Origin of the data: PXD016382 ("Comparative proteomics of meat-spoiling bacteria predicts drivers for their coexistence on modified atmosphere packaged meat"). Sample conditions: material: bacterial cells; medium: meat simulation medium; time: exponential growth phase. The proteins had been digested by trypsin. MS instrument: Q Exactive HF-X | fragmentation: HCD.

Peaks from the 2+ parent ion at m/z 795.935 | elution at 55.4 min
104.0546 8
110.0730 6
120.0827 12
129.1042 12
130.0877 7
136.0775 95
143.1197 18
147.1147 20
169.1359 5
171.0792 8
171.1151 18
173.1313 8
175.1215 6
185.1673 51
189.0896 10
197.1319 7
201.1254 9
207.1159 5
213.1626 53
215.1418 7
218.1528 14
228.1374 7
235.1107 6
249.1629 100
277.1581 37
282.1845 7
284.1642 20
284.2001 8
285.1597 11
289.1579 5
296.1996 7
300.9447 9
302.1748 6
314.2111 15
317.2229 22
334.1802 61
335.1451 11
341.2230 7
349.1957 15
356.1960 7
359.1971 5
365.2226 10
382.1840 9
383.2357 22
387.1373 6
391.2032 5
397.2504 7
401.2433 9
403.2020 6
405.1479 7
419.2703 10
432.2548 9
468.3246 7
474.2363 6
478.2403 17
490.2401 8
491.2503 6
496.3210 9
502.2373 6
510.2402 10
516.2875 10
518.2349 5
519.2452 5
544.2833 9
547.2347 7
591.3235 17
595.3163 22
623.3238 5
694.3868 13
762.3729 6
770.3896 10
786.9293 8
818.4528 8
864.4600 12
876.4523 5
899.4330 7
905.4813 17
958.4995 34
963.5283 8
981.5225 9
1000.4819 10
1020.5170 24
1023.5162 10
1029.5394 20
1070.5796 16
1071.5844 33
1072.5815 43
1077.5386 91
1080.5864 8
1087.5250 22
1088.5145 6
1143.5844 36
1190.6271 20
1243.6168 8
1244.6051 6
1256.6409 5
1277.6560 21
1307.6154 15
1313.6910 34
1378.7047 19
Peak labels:
147.1147 → y1
218.1528 → y2
349.1957 → y3
478.2403 → y4
591.3235 → y5
818.4528 → y7
905.4813 → y8
1020.5170 → y9
1077.5386 → y10
1190.6271 → y11
1277.6560 → y12
1378.7047 → y13
213.1626 → b2
314.2111 → b3
401.2433 → b4
129.1042 → y1-H2O
130.0877 → y1-NH3
201.1254 → y2-NH3
296.1996 → b3-H2O
383.2357 → b4-H2O
496.3210 → b5-H2O
185.1673 → a2
786.9293 → p-H2O++
284.1642 → int(LTS-H2O)
302.1748 → int(LTS)
341.2230 → int(NIL)
359.1971 → int(TSLG)
104.0546 → M immonium
Leading candidate: VLTSLGN(deam)SNILEMAK (99%)
Mods: deamidation on N7
Elemental formula: C68H119N17O24S
Calculated mass: 1589.8335 Da